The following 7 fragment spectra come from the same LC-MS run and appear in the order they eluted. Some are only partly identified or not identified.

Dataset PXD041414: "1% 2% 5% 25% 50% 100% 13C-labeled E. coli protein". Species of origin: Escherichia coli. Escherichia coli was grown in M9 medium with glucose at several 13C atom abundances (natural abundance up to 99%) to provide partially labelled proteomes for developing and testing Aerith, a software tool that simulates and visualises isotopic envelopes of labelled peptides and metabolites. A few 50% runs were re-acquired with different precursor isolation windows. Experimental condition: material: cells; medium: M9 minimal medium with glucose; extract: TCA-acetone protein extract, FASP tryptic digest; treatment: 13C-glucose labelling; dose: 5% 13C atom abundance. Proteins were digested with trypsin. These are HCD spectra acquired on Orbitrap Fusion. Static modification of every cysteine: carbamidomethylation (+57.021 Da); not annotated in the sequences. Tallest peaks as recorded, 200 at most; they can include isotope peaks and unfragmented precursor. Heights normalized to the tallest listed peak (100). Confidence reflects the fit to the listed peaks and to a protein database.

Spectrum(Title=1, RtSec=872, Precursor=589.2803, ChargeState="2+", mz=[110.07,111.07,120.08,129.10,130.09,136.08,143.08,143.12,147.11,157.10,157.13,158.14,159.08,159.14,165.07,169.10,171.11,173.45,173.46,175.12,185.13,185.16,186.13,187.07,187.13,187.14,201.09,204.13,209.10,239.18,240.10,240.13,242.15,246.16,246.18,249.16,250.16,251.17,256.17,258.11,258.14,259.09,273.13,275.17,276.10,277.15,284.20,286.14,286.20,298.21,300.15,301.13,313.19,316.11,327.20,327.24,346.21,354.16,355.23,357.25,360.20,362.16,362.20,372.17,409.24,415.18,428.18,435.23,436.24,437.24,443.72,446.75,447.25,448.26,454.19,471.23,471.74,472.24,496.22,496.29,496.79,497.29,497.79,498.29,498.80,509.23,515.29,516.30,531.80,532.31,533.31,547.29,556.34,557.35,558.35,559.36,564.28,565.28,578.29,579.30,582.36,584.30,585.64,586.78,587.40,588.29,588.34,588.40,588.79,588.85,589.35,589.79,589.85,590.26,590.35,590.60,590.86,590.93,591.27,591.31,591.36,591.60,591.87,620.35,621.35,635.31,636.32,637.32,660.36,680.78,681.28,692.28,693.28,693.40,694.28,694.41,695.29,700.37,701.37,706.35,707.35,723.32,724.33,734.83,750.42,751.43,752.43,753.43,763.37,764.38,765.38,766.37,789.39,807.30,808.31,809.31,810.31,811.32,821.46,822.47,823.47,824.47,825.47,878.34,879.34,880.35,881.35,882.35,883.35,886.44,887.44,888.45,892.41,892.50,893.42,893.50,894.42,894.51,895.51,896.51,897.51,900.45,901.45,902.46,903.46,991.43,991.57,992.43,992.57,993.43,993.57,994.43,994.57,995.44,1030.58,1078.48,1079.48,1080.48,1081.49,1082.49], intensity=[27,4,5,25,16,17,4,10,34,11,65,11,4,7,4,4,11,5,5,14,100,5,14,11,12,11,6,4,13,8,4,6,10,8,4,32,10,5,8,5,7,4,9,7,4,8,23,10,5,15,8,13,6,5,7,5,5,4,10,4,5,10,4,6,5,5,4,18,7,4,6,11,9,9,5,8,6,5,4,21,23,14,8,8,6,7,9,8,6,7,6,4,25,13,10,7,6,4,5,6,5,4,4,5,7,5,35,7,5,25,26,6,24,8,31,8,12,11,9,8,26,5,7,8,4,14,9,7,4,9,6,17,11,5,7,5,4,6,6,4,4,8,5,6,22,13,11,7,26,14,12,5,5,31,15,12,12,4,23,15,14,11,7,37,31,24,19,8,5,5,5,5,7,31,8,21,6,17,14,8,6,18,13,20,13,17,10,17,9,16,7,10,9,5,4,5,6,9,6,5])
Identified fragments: y1 at 175.12, y3 at 435.23, y4 at 564.28, y5 at 635.31, y6 at 706.35, y7 at 763.37, y8 at 892.41, y10 at 1078.48, b2 at 157.10, b3 at 286.14, b4 at 415.18, b5-H2O at 454.19, a2 at 129.10, a3 at 258.14, imm. Y at 136.08, y3 M+1 at 436.24, y3 M+2 at 437.24, y4 M+1 at 565.28, y5 M+1 at 636.32, y5 M+2 at 637.32, y7 M+1 at 764.38, y7 M+2 at 765.38, y10 M+1 at 1079.48
Shortlist:
1. VGEEGAAEPYR - high
Protein: Phosphoenolpyruvate carboxylase (ppc, Q8X743)

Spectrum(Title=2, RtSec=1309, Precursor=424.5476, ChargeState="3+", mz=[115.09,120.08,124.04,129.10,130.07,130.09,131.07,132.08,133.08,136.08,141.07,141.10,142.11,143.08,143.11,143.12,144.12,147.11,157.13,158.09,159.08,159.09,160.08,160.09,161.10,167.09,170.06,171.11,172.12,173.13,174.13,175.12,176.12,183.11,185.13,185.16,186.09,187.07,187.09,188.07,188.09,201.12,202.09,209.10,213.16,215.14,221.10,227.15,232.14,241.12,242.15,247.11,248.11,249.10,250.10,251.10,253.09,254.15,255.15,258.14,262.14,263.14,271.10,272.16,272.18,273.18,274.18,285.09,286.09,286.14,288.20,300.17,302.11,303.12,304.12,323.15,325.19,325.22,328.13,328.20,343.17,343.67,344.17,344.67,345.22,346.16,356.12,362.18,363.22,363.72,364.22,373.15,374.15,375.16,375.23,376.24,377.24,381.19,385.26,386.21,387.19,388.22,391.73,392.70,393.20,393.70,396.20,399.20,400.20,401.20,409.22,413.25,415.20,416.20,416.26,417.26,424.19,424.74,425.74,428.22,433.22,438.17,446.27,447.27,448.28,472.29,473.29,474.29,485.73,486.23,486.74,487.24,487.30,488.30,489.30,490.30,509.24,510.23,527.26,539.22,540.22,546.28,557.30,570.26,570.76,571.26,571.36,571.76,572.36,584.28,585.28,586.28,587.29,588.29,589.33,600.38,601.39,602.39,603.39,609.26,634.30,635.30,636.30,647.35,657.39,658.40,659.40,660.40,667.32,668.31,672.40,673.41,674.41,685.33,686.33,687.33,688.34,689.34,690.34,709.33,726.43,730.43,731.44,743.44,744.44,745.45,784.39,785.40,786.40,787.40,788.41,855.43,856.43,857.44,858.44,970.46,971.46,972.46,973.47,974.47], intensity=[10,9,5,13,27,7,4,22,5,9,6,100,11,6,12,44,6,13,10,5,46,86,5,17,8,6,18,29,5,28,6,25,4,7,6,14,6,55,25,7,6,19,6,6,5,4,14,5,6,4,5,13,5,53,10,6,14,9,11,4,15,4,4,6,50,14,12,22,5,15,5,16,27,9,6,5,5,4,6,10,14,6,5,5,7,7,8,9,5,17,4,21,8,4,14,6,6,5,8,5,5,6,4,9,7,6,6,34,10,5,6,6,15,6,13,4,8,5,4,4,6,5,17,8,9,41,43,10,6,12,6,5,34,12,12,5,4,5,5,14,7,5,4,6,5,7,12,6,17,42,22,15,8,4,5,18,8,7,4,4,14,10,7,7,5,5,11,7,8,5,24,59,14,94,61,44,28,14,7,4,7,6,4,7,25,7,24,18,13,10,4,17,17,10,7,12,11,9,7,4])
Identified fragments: y1 at 147.11, y2 at 262.14, y3 at 399.20, y4 at 527.26, y5 at 584.28, y6 at 685.33, y6 2+ at 343.17, y7 at 784.39, y7 2+ at 392.70, y8 at 855.43, y8 2+ at 428.22, y9 at 970.46, y9 2+ at 485.73, b2 at 300.17, b3 at 415.20, b4 at 486.23, y1-H2O at 129.10, y1-NH3 at 130.09, y3-H2O at 381.19, y4-H2O at 509.24, y4-NH3 at 510.23, y6-H2O at 667.32, y10-NH3 2+ at 570.26, a2 at 272.18, internal-AVT-H2O at 254.15, internal-VTG at 258.14, internal-AVT at 272.16, internal-DAV at 286.14, internal-GQH at 323.15, internal-WDA at 373.15, internal-TGQH at 424.19, internal-GQHD at 438.17, imm. W at 159.09, imm. W M+1 at 160.09, y2 M+1 at 263.14, a2 M+1 at 273.18, y6 2+ M+1 at 343.67, y6 2+ M+2 at 344.17, y6 2+ M+3 at 344.67, internal-WDA M+1 at 374.15, internal-WDA M+2 at 375.16, y7 2+ M+1 at 393.20, y7 2+ M+2 at 393.70, y3 M+1 at 400.20, y3 M+2 at 401.20, b3 M+1 at 416.20, b4 M+1 at 487.24, y10-NH3 2+ M+1 at 570.76, y10-NH3 2+ M+2 at 571.26, y10-NH3 2+ M+3 at 571.76, y5 M+1 at 585.28, y5 M+2 at 586.28, y5 M+3 at 587.29, y6 M+1 at 686.33, y6 M+2 at 687.33, y6 M+3 at 688.34, y7 M+1 at 785.40, y7 M+2 at 786.40, y7 M+3 at 787.40, y8 M+1 at 856.43, y8 M+2 at 857.44, y8 M+3 at 858.44, y9 M+1 at 971.46, y9 M+2 at 972.46, y9 M+3 at 973.47
Shortlist:
1. LWDAVTGQHDK via the M+2 peak - very high
Protein: Potassium binding protein Kbp (kbp, P0ADE6)

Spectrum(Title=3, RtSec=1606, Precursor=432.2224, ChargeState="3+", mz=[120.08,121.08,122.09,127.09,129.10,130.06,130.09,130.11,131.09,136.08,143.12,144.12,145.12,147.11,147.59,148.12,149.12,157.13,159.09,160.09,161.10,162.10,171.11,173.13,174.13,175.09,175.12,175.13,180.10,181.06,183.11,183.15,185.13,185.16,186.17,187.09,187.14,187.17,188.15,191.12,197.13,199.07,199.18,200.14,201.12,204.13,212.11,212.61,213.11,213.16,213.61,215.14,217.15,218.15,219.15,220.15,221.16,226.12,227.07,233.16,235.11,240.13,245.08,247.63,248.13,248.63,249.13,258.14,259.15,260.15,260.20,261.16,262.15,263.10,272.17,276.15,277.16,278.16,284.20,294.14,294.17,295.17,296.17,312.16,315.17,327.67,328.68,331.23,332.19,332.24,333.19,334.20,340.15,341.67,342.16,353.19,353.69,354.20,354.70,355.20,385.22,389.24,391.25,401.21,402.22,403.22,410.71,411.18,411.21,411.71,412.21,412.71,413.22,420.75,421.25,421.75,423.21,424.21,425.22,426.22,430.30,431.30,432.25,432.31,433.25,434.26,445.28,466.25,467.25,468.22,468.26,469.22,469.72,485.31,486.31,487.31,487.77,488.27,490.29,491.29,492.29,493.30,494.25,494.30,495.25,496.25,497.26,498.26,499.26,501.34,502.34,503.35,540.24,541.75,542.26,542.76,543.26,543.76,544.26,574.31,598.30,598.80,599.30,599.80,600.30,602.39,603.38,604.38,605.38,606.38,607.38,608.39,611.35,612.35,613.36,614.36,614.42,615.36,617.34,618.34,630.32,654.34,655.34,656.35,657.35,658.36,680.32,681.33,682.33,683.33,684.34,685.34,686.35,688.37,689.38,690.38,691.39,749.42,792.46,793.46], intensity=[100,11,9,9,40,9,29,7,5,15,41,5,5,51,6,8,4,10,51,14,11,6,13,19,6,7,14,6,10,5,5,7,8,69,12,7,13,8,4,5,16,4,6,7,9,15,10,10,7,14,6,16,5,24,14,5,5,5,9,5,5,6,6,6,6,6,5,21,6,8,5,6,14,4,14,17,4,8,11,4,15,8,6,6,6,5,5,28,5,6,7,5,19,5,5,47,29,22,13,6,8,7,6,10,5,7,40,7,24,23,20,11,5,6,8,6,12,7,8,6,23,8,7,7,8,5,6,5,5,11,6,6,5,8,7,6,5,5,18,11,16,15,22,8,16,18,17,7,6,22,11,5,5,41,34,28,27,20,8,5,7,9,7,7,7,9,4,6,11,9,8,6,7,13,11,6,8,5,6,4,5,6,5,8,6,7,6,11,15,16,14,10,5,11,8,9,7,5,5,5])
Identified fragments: y1 at 175.12, y2 at 272.17, y5 2+ at 353.19, y6 2+ at 410.71, y7 2+ at 468.22, y8 2+ at 541.75, y9 2+ at 598.30, b2 at 213.16, y4-NH3 at 574.31, a2 at 185.16, imm. F at 120.08, imm. Y at 136.08, imm. F M+1 at 121.08, a2 M+1 at 186.17, y5 2+ M+1 at 353.69, y5 2+ M+2 at 354.20, y5 2+ M+3 at 354.70, y6 2+ M+1 at 411.21, y6 2+ M+2 at 411.71, y6 2+ M+3 at 412.21, y8 2+ M+1 at 542.26, y8 2+ M+2 at 542.76, y8 2+ M+3 at 543.26, y9 2+ M+1 at 598.80, y9 2+ M+2 at 599.30, y9 2+ M+3 at 599.80
Shortlist:
1. VIFDN(deam)NYRPR - high
Protein: 2-dehydro-3-deoxygluconokinase (kdgK, P37647)

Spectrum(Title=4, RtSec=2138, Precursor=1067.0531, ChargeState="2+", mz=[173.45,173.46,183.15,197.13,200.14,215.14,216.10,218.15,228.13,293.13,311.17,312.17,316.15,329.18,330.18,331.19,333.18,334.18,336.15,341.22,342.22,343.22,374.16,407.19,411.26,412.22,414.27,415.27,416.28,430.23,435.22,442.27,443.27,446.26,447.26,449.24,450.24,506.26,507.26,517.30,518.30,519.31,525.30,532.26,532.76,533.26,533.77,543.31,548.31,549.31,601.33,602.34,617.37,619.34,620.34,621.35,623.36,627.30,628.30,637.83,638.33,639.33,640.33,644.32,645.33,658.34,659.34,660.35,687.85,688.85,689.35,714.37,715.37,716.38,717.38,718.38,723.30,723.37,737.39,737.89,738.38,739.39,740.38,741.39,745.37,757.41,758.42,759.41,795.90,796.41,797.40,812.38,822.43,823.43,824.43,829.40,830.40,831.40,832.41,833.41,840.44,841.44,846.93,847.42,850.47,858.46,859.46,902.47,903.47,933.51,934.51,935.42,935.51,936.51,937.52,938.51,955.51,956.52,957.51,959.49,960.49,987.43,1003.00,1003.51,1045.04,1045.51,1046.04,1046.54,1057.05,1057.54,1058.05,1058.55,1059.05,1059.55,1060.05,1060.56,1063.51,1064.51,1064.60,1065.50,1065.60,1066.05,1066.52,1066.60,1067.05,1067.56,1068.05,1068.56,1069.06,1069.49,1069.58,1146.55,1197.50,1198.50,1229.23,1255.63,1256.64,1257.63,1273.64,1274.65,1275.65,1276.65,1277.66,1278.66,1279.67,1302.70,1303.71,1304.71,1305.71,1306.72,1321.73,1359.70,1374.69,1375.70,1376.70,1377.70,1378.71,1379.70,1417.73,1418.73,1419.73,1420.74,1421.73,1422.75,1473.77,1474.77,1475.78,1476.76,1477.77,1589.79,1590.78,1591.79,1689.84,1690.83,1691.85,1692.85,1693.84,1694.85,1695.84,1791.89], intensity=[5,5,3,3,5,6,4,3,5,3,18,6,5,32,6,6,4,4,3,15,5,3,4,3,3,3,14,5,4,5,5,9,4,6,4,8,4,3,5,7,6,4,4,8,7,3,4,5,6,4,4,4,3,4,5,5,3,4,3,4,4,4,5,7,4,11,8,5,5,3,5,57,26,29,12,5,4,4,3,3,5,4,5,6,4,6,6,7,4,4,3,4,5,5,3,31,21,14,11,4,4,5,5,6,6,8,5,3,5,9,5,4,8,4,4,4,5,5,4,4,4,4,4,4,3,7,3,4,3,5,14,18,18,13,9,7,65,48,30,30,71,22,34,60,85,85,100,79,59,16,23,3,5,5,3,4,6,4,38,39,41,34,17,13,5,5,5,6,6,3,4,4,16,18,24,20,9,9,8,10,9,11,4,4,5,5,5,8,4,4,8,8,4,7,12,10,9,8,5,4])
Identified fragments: y3 at 341.22, y6 at 714.37, y7 at 829.40, y9 at 1063.51, y9 2+ at 532.26, y11 at 1273.64, y12 at 1374.69, y12 2+ at 687.85, y13 at 1473.77, y13 2+ at 737.39, y15 at 1689.84, b2 at 215.14, b3 at 329.18, b4 at 442.27, b5 at 543.31, b6 at 658.34, b7 at 757.41, b8 at 858.46, b9 at 955.51, b12 at 1302.70, b13 at 1417.73, b2-H2O at 197.13, b3-H2O at 311.17, b5-H2O at 525.30, b6-H2O at 640.33, b7-NH3 at 740.38, b8-H2O at 840.44, a4 at 414.27, precursor-H2O 2+ at 1057.05, precursor-NH3 2+ at 1057.54, precursor 2+ at 1066.05, internal-NI-CO at 200.14, internal-TN at 216.10, internal-NI at 228.13, internal-TDV at 316.15, internal-GCR at 374.16, internal-VTPI at 411.26, internal-TNIT at 430.23, internal-PHN(deam)GCR at 723.30, b3-H2O M+1 at 312.17, b3 M+1 at 330.18, y3 M+1 at 342.22, a4 M+1 at 415.27, b4 M+1 at 443.27, y9 2+ M+1 at 532.76, y9 2+ M+2 at 533.26, y9 2+ M+3 at 533.77, b6 M+1 at 659.34, b6 M+2 at 660.35, y6 M+1 at 715.37, y6 M+2 at 716.38, y6 M+3 at 717.38, y13 2+ M+1 at 737.89, y13 2+ M+2 at 738.38, b7-NH3 M+1 at 741.39, y7 M+1 at 830.40, y7 M+2 at 831.40, y7 M+3 at 832.41, b8-H2O M+1 at 841.44, b8 M+1 at 859.46, b9 M+1 at 956.52, precursor-NH3 2+ M+1 at 1058.05, precursor-NH3 2+ M+2 at 1058.55, precursor-NH3 2+ M+3 at 1059.05, y9 M+1 at 1064.51, y11 M+1 at 1274.65, y11 M+2 at 1275.65, y11 M+3 at 1276.65, b12 M+1 at 1303.71, b12 M+2 at 1304.71, b12 M+3 at 1305.71, y12 M+1 at 1375.70, y12 M+2 at 1376.70, y12 M+3 at 1377.70, b13 M+1 at 1418.73, b13 M+2 at 1419.73, b13 M+3 at 1420.74, y13 M+1 at 1474.77, y13 M+2 at 1475.78, y15 M+1 at 1690.83, y15 M+2 at 1691.85, y15 M+3 at 1692.85
Shortlist:
1. ITNITDVTPIPHN(deam)GCRPPK via the M+2 peak - high
Protein: Small ribosomal subunit protein uS11 (rpsK, P0A7S1)

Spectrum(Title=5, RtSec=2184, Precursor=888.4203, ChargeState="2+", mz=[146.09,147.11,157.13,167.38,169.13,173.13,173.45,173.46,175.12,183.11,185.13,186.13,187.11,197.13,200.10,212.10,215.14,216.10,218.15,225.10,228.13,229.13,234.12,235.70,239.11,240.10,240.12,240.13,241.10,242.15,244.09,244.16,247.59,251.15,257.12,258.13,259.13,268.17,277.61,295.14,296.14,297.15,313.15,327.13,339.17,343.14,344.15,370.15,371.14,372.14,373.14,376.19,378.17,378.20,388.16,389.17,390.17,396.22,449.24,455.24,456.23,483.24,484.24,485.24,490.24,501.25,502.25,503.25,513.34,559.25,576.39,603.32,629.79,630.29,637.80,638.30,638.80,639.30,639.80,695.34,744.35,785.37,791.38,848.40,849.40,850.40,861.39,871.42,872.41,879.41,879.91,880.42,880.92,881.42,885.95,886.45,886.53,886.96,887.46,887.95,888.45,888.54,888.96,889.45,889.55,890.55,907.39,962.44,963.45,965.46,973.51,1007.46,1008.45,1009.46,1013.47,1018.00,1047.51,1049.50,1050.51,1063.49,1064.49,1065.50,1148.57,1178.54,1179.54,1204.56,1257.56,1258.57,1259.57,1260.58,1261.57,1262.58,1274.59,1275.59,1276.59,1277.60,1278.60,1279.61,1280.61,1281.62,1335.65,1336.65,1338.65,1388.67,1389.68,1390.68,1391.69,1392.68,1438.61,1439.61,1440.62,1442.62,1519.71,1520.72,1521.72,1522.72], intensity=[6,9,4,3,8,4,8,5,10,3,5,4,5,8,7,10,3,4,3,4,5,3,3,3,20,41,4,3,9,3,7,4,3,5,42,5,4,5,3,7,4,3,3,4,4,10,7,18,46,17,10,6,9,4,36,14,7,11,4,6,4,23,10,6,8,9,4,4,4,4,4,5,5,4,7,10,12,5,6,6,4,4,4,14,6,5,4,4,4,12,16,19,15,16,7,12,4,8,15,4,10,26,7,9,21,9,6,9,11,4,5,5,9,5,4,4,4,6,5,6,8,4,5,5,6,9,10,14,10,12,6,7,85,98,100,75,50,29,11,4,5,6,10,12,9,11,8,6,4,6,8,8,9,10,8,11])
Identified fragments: y1 at 175.12, y3 at 376.19, y4 at 490.24, y5 at 603.32, y7 at 791.38, y8 at 848.40, y9 at 962.44, y10 at 1063.49, y12 at 1274.59, y12 2+ at 637.80, b2 at 257.12, b3 at 388.16, b4 at 501.25, y12-NH3 at 1257.56, b2-H2O at 239.11, b2-NH3 at 240.10, b3-H2O at 370.15, b3-NH3 at 371.14, b4-H2O at 483.24, a2 at 229.13, internal-PNT-H2O at 295.14, internal-PNT at 313.15, internal-MLPN at 456.23, b2-H2O M+1 at 240.12, b2-NH3 M+1 at 241.10, b2 M+1 at 258.13, b3-NH3 M+1 at 372.14, b3 M+1 at 389.17, b3 M+2 at 390.17, b4-H2O M+1 at 484.24, b4-H2O M+2 at 485.24, b4 M+1 at 502.25, y12 2+ M+1 at 638.30, y12 2+ M+2 at 638.80, y12 2+ M+3 at 639.30, y8 M+1 at 849.40, y8 M+2 at 850.40, y9 M+1 at 963.45, y10 M+1 at 1064.49, y10 M+2 at 1065.50, y12-NH3 M+1 at 1258.57, y12-NH3 M+2 at 1259.57, y12-NH3 M+3 at 1260.58, y12 M+1 at 1275.59, y12 M+2 at 1276.59, y12 M+3 at 1277.60
Shortlist:
1. QQMLPNTNGGMLNSNR via the M+1 peak - very high
Protein: Uncharacterized protein YhhA (yhhA, P0ADX7)

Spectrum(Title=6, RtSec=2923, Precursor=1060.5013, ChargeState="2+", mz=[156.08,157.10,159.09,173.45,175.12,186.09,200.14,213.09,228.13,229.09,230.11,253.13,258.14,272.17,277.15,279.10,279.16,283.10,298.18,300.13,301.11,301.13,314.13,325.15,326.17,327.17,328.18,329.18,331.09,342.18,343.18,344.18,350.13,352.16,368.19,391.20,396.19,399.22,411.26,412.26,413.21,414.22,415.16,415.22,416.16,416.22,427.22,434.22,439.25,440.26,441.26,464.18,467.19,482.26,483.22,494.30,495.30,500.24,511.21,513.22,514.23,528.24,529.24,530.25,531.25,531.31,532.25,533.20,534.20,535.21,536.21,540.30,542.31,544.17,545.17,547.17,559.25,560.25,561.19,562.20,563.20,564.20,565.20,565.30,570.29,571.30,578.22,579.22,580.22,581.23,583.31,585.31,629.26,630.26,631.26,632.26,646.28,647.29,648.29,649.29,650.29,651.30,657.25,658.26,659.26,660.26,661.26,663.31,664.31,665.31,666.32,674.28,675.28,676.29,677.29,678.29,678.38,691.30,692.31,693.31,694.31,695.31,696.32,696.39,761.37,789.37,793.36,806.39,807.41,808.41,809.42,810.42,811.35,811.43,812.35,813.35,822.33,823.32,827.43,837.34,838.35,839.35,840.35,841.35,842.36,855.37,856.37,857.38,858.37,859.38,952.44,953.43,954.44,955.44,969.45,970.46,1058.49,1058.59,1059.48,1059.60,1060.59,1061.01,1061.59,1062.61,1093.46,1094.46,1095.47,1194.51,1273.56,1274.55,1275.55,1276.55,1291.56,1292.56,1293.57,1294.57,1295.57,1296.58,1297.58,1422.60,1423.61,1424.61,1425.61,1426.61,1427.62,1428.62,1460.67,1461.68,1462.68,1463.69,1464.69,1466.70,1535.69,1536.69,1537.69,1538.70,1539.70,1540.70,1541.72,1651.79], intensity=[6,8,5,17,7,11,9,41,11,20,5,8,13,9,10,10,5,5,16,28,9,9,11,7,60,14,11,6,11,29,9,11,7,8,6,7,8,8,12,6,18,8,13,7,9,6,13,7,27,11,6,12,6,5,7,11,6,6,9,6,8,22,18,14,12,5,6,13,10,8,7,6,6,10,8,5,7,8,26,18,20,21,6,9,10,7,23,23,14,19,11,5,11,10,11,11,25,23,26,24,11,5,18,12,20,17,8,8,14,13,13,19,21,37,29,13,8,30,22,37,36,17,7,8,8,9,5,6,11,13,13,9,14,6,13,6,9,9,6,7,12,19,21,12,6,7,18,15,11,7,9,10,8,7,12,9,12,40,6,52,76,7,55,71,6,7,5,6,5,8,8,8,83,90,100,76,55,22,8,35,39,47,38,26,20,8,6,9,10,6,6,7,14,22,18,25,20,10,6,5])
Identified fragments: y4 at 434.22, y6 at 664.31, y7 at 793.36, y10 at 1093.46, y11 at 1194.51, y12 at 1291.56, y12 2+ at 646.28, y13 at 1422.60, y14 at 1535.69, b2 at 157.10, b3 at 258.14, b6 at 583.31, b7 at 696.39, b8 at 827.43, y12-H2O at 1273.56, b6-H2O at 565.30, b7-H2O at 678.38, b15-NH3 at 1538.70, y6 M+1 at 665.31, y6 M+2 at 666.32, y10 M+1 at 1094.46, y10 M+2 at 1095.47, y12-H2O M+1 at 1274.55, y12-H2O M+2 at 1275.55, y12-H2O M+3 at 1276.55, y12 M+1 at 1292.56, y12 M+2 at 1293.57, y12 M+3 at 1294.57, y13 M+1 at 1423.61, y13 M+2 at 1424.61, y13 M+3 at 1425.61, y14 M+1 at 1536.69, y14 M+2 at 1537.69, b15-NH3 M+1 at 1539.70, b15-NH3 M+2 at 1540.70
Shortlist:
1. GVTPDIIMPTGNEETETGEK via the M+2 peak - high
Protein: Tail-specific protease (prc, P23865)

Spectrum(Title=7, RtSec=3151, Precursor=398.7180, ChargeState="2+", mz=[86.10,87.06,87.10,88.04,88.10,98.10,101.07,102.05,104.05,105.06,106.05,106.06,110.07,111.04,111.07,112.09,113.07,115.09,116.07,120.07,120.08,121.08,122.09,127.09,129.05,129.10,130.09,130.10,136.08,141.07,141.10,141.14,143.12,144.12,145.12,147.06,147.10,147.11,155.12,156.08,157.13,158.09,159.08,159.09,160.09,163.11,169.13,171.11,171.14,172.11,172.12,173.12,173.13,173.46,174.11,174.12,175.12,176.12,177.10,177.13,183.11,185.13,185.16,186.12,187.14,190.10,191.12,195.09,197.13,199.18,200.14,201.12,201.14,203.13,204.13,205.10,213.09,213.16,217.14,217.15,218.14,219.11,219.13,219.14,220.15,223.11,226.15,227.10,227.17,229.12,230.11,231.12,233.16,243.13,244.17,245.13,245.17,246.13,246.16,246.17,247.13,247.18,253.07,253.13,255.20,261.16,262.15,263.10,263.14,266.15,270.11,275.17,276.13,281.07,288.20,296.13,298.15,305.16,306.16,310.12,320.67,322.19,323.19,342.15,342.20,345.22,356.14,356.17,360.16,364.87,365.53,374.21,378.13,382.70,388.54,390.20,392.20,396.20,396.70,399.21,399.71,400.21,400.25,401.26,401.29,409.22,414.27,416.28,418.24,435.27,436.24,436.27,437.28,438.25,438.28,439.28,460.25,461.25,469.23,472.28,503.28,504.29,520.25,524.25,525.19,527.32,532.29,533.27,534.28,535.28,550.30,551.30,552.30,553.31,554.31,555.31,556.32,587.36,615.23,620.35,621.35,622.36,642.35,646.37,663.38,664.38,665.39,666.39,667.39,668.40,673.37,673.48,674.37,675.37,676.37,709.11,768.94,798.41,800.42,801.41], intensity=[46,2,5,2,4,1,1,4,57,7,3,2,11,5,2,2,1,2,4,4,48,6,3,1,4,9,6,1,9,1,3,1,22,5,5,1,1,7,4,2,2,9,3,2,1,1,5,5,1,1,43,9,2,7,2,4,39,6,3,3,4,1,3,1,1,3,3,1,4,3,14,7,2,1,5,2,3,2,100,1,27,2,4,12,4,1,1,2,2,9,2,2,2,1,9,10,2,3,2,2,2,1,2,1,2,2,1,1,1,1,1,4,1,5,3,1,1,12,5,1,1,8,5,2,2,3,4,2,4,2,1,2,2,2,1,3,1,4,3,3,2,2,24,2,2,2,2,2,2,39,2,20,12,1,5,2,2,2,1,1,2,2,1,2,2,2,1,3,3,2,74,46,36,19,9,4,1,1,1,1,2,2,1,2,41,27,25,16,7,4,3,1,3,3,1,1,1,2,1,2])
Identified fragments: y1 at 147.11, y2 at 275.17, y5 at 550.30, y6 at 663.38, b2 at 245.13, b3 at 392.20, y1-H2O at 129.10, y1-NH3 at 130.09, y5-NH3 at 533.27, a2 at 217.14, internal-FA-CO at 191.12, internal-FA at 219.11, internal-LF-CO at 233.16, internal-LF at 261.16, internal-FAG at 276.13, imm. L/I at 86.10, imm. Q at 101.07, imm. M at 104.05, imm. F at 120.08, imm. L/I M+1 at 87.10, imm. M M+1 at 105.06, imm. M M+2 at 106.06, imm. F M+1 at 121.08, a2 M+1 at 218.14, b2 M+1 at 246.13, y5-NH3 M+1 at 534.28, y5-NH3 M+2 at 535.28, y5 M+1 at 551.30, y5 M+2 at 552.30, y5 M+3 at 553.31, y6 M+1 at 664.38, y6 M+2 at 665.39, y6 M+3 at 666.39
Shortlist:
1. MLFAGQK via the M+2 peak - moderate